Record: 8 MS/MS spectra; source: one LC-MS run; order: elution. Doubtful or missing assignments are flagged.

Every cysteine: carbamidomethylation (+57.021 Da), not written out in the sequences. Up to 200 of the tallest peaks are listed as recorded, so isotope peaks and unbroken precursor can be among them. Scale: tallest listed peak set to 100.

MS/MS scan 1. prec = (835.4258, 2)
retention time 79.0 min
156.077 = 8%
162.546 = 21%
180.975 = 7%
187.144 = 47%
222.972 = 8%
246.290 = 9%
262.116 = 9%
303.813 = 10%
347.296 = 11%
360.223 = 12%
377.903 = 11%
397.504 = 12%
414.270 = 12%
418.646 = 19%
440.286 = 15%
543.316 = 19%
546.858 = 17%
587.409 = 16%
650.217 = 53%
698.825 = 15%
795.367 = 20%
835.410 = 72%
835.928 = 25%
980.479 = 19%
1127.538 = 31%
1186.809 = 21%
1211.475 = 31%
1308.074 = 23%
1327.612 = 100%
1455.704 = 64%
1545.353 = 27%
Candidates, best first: {"TLKAEFEQYAENVK": "strong"}
From protein: Acyl-CoA-binding domain-containing protein 7-like (LOC113116608, A0A6P6R5Z6)
Annotation: y(3) (360.223) | y(8) (980.479) | y(9) (1127.538) | y(11) (1327.612) | y(12) (1455.704) | b(4) (414.270) | b(5) (543.316) | a(2) (187.144)

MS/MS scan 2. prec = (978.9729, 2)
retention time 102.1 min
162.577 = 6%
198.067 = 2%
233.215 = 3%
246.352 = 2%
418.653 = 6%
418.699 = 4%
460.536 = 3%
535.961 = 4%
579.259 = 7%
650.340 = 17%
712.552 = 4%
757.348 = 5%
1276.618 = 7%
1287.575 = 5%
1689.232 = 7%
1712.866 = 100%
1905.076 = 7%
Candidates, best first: {"DEPPELSQGQALLSESEK": "weak"}
Annotation: y(5) (579.259) | y(12) (1276.618) | y(16) (1712.866)

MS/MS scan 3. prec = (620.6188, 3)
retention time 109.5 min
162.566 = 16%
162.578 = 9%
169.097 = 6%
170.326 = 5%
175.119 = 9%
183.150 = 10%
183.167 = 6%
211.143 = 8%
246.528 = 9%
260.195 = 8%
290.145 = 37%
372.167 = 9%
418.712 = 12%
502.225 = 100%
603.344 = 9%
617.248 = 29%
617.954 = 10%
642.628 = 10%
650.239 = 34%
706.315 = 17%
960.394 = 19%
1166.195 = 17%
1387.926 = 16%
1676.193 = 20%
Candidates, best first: {"GNPLVSGFQDDLDPDDR": "strong"}
Annotation: y(1) (175.119) | y(2) (290.145) | y(4) (502.225) | y(5) (617.248) | y(8) (960.394) | internal PL-CO (183.150) | internal PL (211.143)

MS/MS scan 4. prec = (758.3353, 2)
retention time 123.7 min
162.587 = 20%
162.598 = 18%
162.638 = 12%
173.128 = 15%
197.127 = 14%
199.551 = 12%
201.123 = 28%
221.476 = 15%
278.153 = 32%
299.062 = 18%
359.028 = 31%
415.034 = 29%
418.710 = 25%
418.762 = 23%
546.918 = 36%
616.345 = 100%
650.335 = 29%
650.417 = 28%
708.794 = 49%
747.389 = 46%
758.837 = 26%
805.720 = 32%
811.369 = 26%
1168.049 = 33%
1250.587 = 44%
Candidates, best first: {"VPS(ph)EEFMPLQMK": "strong"}
From protein: Neuroligin-4, X-linked-like (LOC113109185, A0A6P6Q640)
Annotation: y(2) (278.153) | y(5) (616.345) | y(6) (747.389) | y(11)++ (708.794) | b(2) (197.127)

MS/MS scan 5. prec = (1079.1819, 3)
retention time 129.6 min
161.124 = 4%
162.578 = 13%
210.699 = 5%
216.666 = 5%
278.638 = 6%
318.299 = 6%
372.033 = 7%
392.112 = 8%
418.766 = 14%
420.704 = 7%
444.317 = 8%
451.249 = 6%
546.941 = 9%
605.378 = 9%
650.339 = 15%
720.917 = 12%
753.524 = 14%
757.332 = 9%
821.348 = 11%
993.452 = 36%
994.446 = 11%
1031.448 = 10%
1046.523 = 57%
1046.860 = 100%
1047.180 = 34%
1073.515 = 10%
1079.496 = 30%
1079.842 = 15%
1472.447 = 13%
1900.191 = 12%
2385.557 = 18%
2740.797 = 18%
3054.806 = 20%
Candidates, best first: {"SRPAMYDATPISYEDYS(ph)PDDKPLVALIK": "weak", "SRPAMYDATPIS(ph)YEDYSPDDKPLVALIK": "very weak"}
Annotation (top candidate): y(4) (444.317) | y(7) (753.524) | y(18)++ (1073.515) | b(7) (821.348) | b(9) (993.452) | y(13)-H3PO4++ (720.917) | parent-H3PO4+++ (1046.523) | parent-H3PO4+++ 13C (1046.860)

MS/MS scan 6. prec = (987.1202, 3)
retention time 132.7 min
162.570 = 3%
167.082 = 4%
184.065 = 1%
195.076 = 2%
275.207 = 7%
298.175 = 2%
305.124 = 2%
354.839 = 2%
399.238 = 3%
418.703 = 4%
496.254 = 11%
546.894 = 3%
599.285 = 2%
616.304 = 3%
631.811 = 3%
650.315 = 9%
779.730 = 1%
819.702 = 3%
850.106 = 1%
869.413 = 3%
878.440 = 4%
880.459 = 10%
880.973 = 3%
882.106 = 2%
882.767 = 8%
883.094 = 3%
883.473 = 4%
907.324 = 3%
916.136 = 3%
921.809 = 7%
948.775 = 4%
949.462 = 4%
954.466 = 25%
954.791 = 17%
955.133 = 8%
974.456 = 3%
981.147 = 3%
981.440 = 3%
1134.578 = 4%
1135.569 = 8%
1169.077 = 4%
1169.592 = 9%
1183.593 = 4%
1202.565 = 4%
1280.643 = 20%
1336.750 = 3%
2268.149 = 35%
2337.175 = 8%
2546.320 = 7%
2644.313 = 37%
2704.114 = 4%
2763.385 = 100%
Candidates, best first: {"FS(ph)PLS(ph)PFEEIKPFPPHAGTCIGDKK": "strong"}
From protein: LOW QUALITY PROTEIN: microtubule-associated protein 1A-like (LOC113106275, A0A6P6PRR7)
Annotation: y(2) (275.207) | y(8) (878.440) | y(11) (1183.593) | y(12) (1280.643) | y(16)++ (883.473) | y(20) (2268.149) | y(20)++ (1134.578) | y(21)-H3PO4 (2337.175) | y(21)-H3PO4++ (1169.077) | parent-H3PO4+++ (954.466) | parent-NH3+++ (981.440)

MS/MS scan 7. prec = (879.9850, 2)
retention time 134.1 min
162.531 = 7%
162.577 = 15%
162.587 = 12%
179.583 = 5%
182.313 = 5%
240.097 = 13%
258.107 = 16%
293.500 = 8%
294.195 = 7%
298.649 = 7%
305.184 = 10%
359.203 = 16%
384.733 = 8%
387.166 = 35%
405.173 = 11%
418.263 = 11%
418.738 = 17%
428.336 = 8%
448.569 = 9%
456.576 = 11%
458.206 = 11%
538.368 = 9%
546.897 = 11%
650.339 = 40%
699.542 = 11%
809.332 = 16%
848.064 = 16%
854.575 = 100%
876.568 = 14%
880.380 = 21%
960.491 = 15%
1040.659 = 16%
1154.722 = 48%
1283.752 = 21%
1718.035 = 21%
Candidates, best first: {"EQFAENSVPLLLIGTK": "very strong"}
Annotation: y(3) (305.184) | y(4) (418.263) | y(8) (854.575) | y(10) (1040.659) | y(11) (1154.722) | y(12) (1283.752) | b(2) (258.107) | b(3) (405.173) | b(2)-H2O (240.097) | b(3)-H2O (387.166) | b(4)-H2O (458.206)

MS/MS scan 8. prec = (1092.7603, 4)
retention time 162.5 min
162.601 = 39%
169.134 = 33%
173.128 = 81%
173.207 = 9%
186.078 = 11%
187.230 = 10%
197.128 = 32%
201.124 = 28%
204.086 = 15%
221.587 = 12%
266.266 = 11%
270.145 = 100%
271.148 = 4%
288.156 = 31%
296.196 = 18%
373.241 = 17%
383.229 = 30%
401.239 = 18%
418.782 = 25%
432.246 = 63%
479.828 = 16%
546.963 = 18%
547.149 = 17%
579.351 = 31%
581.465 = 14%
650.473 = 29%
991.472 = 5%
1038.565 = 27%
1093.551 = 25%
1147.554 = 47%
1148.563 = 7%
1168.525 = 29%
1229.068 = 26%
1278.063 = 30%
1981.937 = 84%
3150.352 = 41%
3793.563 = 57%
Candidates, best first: {"SISLPVPVVVEDTSSSSEYGSVS(ph)PDNELCTNPFSFKPSTK": "very weak", "SISLPVPVVVEDTSSSSEYGS(ph)VSPDNELCTNPFSFKPSTK": "very weak"}
Annotation (top candidate): y(4) (432.246) | y(9) (1038.565) | y(17) (1981.937) | y(17)++ (991.472) | y(22)++ (1278.063) | b(2) (201.124) | b(3) (288.156) | b(4) (401.239) | y(21)-H3PO4++ (1147.554) | y(22)-H3PO4++ (1229.068) | b(3)-H2O (270.145) | b(4)-H2O (383.229) | b(6)-H2O (579.351) | a(2) (173.128) | internal PV-CO (169.134) | internal PV (197.128) | internal VPV (296.196) | b(3)-H2O 13C (271.148)

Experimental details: Organism: Carassius carassius. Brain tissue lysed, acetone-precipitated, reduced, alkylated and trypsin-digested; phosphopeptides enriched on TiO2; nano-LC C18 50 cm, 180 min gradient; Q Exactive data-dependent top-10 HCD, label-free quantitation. The sample: material: brain; extract: phosphopeptides (TiO2 enrichment). Protease: trypsin. Analysis was carried out on Q Exactive.